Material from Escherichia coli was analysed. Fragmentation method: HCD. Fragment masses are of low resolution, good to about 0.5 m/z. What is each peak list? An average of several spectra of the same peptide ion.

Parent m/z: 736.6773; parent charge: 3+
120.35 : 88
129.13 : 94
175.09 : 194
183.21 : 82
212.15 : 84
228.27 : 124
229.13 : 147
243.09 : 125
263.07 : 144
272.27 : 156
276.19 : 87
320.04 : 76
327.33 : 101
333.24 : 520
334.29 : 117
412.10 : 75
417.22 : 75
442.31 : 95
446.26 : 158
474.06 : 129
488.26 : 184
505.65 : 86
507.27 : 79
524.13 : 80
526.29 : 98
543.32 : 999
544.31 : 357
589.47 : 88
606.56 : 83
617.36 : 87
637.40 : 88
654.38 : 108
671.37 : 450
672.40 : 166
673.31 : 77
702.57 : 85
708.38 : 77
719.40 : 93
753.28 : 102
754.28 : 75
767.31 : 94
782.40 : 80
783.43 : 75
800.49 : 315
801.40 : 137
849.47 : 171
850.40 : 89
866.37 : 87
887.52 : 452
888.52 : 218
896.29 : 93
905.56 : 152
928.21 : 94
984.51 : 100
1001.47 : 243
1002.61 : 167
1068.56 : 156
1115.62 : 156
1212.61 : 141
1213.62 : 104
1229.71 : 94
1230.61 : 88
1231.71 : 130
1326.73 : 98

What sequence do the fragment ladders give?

The 3+ precursor ion, m/z 736.6773, has neutral mass 2207.010 Da.

y fragments, read from the C-terminus, starting with one water and one proton (19.018):
y1 175.09: +156.07 = R
y2 276.19: +101.10 = T
y3 333.24: +57.05 = G
y4 446.26: +113.02 = L/I
y5 543.32: +97.06 = P
y6 671.37: +128.05 = K/Q
y7 800.49: +129.12 = E
y8 887.52: +87.03 = S
y9 1001.47: +113.95 = N
y10 1115.62: +114.15 = N
y11 1229.71: +114.09 = N
Remaining mass between the last y ion and MH+: 978.31 = an open gap

From a start of one proton (1.007), the b ions read from the N-terminal end:
b2 263.07: +262.06 = tentatively D + F, or D + M(+15.99), or M + M, or V + Y, order unknown
b3 320.04: +56.97 = G
b ion 753.28: +433.24 = an open gap
b ion 866.37: +113.09 = L/I

Given the precursor mass, the b ion at 866.37 and the y ion at 1229.71 break bonds that are 112.94 apart: L/I

Reading, N- to C-terminus: (262.06 Da)G(433.24 Da)LLNNNSE(K/Q)PLGTR (unresolved stretches are given as masses). Read L as L or I.

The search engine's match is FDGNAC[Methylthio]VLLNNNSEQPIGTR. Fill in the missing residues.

Gap 262.06 -> FD (262.095)
Gap 433.24 -> NAC[Methylthio]V (433.145)
The peptide's calculated mass is 2207.010 Da.

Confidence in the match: secure
Interpreted peaks:
y1: 175.09
b2: 263.07
y5++: 272.27
y2: 276.19
b3: 320.04
y3: 333.24
b4-NH3: 417.22
y4: 446.26
b5-NH3: 488.26
y5-NH3: 526.29
y5: 543.32
y5 iso1: 544.31
y6-NH3: 654.38
y6: 671.37
y6 iso1: 672.40
y13-H2O++: 719.40
b7: 753.28
y7-H2O: 782.40
y7: 800.49
y7 iso1: 801.40
b8: 866.37
y8: 887.52
y8 iso1: 888.52
y9-NH3: 984.51
y9: 1001.47
y9 iso1: 1002.61
y10: 1115.62
y11: 1229.71
y11 iso1: 1230.61